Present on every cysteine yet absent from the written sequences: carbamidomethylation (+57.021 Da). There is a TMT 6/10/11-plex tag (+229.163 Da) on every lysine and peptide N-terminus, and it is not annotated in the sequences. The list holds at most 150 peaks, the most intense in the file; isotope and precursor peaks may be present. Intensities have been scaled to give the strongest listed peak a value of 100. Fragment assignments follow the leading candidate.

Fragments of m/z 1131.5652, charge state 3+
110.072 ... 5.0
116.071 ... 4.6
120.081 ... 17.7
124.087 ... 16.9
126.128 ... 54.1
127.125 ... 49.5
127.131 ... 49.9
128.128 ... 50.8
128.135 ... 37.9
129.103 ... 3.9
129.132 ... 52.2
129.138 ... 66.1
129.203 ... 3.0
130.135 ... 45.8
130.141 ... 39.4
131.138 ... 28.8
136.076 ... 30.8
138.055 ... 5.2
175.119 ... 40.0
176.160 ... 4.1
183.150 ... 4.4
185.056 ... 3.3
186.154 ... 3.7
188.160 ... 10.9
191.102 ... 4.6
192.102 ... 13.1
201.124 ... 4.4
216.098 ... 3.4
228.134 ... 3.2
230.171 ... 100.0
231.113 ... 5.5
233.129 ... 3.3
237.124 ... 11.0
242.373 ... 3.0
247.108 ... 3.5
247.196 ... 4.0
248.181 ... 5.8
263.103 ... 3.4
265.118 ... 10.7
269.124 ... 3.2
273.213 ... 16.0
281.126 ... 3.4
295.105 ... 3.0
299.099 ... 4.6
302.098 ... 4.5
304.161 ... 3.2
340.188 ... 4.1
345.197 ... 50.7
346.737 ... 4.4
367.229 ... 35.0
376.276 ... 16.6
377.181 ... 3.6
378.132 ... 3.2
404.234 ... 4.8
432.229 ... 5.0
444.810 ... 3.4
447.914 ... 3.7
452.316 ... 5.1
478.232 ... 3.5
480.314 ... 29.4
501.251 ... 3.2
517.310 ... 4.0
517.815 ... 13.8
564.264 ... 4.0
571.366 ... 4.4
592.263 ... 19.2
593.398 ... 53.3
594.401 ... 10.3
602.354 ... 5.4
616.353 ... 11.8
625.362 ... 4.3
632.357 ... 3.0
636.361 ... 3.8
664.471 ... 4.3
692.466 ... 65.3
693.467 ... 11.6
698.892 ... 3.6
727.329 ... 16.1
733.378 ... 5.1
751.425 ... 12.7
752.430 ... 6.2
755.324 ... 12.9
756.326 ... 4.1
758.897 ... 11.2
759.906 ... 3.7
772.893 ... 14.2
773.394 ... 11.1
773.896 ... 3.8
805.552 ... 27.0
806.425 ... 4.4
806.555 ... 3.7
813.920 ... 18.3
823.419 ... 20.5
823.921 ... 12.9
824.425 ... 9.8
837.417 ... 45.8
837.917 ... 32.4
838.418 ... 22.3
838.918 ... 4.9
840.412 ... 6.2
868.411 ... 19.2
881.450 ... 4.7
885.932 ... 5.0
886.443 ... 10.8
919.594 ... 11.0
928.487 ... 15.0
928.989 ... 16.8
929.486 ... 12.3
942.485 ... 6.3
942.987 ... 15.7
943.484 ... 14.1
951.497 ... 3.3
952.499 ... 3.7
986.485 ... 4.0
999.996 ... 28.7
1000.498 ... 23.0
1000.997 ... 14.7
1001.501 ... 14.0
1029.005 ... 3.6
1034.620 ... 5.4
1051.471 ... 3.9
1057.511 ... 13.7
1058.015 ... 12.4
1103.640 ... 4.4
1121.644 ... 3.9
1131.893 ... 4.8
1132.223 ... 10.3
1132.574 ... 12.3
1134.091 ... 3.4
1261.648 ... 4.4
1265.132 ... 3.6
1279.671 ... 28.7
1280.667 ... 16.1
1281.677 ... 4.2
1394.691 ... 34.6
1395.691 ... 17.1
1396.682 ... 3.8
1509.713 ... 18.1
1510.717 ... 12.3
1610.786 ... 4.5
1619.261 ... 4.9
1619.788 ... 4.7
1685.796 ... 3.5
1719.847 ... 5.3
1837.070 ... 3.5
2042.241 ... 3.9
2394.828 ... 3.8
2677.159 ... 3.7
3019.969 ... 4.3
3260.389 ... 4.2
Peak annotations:
- y1, 175.119
- y2, 304.161
- y12, 1279.671
- y13, 1394.691
- y14, 1509.713
- y16, 1719.847
- b1, 345.197
- b2, 432.229
- b3, 592.263
- b4, 755.324
- b5, 868.411
- b8++, 772.893
- b9++, 837.417
- b10++, 885.932
- b11++, 942.485
- b12++, 999.996
- b13++, 1057.511
- y12-H2O, 1261.648
- a2, 404.234
- a3, 564.264
- a4, 727.329
- a5, 840.412
- EPL internal, 340.188
- NYV internal, 377.181
- VTNY internal, 478.232
- TW[+31.9898]KE internal, 806.425
- imm. Y, 136.076
- cleaved tag, 230.171
- reporter ion, 126.128
- reporter ion, 127.125
- reporter ion, 127.131
- reporter ion, 128.128
- reporter ion, 128.135
- reporter ion, 129.132
- reporter ion, 129.138
- reporter ion, 130.135
- reporter ion, 130.141
- reporter ion, 131.138
- b4 13C, 756.326
- b8++ 13C, 773.394
- b8++ 13C2, 773.896
- b9++ 13C, 837.917
- b9++ 13C2, 838.418
- b9++ 13C3, 838.918
- b12++ 13C, 1000.498
- b12++ 13C2, 1000.997
- b12++ 13C3, 1001.501
- b13++ 13C, 1058.015
- y12 13C, 1280.667
- y12 13C2, 1281.677
- y13 13C, 1395.691
- y13 13C2, 1396.682
- y14 13C, 1510.717
Peptide candidates: {"DSCYLTW[+31.9898]KEPLDDGGSVVTNYVVER": 0.85}
PTMs: dioxidation on W7
Formula: C143[13C]8H232N34[15N]2O50S
Calculated mass: 3391.6648 Da
Error: +2.6 ppm
Share of listed intensity explained: 59%
Protein match: Titin (Ttn, A2ASS6)
Residues: 19113-19137
Protein's organism: Mus musculus
Measured neutral mass: 3391.674 Da

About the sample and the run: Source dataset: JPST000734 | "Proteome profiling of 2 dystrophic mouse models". The sample under study is from Mus musculus. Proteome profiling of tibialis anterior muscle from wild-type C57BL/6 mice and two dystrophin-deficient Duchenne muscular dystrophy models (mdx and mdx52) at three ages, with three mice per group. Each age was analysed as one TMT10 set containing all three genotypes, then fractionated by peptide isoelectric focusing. Conditions of this sample: strain: C57BL/6 background; material: tibialis anterior muscle; health: mixed: healthy and Duchenne muscular dystrophy models; multiplexed genotypes: wild type, mdx, mdx52 (3 mice each); fraction: IEF fraction 13. Protease: trypsin. Instrument and fragmentation method: Q Exactive, HCD.